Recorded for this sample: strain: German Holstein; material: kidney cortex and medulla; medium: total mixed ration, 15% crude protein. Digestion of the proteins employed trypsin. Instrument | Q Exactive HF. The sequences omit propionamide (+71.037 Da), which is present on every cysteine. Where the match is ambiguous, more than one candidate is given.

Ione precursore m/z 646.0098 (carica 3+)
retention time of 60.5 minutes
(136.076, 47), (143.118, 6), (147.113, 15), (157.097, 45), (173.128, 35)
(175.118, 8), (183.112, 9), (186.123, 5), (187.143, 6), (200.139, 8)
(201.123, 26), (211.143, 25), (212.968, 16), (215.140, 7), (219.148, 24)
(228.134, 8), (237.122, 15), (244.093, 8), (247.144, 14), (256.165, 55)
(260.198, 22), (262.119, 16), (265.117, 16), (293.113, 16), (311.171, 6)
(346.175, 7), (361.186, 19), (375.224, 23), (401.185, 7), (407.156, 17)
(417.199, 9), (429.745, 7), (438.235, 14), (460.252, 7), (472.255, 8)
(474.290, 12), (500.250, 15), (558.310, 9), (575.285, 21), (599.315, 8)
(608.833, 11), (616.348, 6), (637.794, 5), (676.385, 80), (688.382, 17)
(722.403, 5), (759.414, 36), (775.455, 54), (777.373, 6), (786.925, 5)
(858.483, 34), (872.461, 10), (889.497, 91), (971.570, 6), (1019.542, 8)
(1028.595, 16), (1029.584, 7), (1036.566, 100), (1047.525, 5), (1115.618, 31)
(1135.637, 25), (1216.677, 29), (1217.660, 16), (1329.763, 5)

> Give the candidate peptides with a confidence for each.
VTYENLTSGIVAIHSGFK
Chance of being right: 0.99
Not ruled out: none found

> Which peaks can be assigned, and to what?
  136.076 imm(Y)
  759.414 y(7)
  173.128 a(2)
  858.483 y(8)
  1115.618 y(11)
  1216.677 y(12)
  201.123 b(2)
  575.285 y(5)
  688.382 y(6)
  407.156 internal YEN
  1028.595 y(10)
  147.113 y(1)
  438.235 y(4)
  608.833 y(12)++
  183.112 b(2)-H2O
  558.310 y(11)++
  429.745 y(8)++
  346.175 b(3)-H2O
  971.570 y(9)
  722.403 y(14)++
  786.925 y(15)++
  1329.763 y(13)
Apparently also in the isolation window: GVVFNVTTVDLK [z=2] - b(2) 157.097, b(3) 256.165, y(2) 260.198, y(3) 375.224, y(4) 474.290, b(6) 616.348, y(6) 676.385, y(7) 775.455, y(8) 889.497, y(9) 1036.566, y(10) 1135.637